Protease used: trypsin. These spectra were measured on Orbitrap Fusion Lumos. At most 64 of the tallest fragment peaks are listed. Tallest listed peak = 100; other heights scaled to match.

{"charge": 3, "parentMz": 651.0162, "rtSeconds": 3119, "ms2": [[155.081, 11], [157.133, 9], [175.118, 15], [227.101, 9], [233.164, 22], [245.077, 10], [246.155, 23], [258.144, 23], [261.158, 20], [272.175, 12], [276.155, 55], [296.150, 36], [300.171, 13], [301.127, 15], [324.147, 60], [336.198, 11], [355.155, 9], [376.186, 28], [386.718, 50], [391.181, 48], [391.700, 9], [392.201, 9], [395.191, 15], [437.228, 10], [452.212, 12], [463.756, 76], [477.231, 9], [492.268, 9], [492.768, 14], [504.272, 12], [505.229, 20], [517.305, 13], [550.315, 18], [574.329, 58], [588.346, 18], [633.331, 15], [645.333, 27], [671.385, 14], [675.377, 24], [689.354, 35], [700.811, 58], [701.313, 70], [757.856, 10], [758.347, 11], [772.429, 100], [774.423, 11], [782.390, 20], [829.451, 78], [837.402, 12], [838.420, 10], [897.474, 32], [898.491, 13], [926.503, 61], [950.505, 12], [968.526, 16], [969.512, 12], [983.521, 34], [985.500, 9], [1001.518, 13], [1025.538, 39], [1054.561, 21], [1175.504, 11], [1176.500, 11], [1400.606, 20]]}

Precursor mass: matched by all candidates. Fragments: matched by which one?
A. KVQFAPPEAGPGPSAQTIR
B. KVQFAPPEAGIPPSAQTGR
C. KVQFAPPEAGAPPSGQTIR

Choice A, KVQFAPPEAGPGPSAQTIR.

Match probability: 99%
Ion assignments: 175.12 y1+, 517.31 y4+, 588.35 y5+, 675.38 y6+, 772.43 y7+, 386.72 y7++, 829.45 y8+, 926.50 y9+, 463.76 y9++, 983.52 y10+, 492.27 y10++, 1054.56 y11+, 689.35 y14++, 574.33 b5+, 671.39 b6+, 336.20 b6++, 897.47 b8+, 968.53 b9+, 1025.54 b10+, 950.51 b9-H2O+, 504.27 b10-H2O++, 645.33 prec-NH3+++, 155.08 int. GP, 227.10 int. PE, 395.19 int. APPE, 452.21 int. PPEAG